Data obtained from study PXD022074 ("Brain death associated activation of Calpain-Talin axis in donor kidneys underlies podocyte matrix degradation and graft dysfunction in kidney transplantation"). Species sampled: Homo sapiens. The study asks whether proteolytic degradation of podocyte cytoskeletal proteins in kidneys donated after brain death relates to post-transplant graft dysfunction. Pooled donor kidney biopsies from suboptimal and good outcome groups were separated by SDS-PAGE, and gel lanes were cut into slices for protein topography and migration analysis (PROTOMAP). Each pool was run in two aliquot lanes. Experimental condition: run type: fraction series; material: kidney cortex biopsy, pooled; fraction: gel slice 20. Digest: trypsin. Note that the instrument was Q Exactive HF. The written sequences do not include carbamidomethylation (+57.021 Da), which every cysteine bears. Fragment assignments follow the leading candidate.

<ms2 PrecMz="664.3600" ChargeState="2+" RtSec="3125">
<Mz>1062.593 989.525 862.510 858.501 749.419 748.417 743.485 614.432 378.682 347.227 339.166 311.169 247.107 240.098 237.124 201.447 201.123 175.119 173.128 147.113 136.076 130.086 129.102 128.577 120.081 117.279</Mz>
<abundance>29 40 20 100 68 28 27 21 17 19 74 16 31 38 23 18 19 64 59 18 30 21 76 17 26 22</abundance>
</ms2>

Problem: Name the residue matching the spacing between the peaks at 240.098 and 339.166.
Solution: The two peaks differ by 99.068; this matches valine (V), residue mass 99.068.

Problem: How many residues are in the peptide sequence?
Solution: 11 residues.

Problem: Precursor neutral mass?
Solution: 1326.705 Da, obtained as 2 × (m/z − 1.00728).

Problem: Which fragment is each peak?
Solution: 175.119 y1, 614.432 y5, 743.485 y6, 858.501 y7, 240.098 b2, 339.166 b3, 311.169 a3

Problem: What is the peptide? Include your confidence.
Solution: (-17.03)-QQVMDEVIKVR, probability 90%

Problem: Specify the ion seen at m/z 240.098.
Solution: The peak at m/z 240.098 is the ion b2, which here means the first 2 residues (QQ), charge 1+.

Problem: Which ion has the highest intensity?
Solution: m/z 858.501 is identified as y7, representing the last 7 residues (DEVIKVR), charge 1+.

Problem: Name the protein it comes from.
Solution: Mitochondrial calcium uniporter regulator 1 (MCUR1, Q96AQ8), residues 258 to 268.